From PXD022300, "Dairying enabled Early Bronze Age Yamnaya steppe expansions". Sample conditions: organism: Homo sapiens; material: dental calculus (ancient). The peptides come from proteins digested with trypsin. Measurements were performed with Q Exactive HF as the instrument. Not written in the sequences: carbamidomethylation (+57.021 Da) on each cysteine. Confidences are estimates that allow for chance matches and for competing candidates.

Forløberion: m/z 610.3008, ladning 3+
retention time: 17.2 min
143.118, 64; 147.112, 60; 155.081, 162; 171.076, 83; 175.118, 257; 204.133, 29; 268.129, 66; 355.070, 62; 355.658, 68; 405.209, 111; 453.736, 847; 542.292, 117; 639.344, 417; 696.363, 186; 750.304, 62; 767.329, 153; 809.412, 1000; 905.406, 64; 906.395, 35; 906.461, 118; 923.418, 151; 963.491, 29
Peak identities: b6 (809.41); y8²⁺ (453.74); y1 (175.12); y8 (906.46); b6²⁺ (405.21)
Proposed peptides:
  DKKHHYNPLESASFR (about even, 60%)
  anything else (about even, 40%)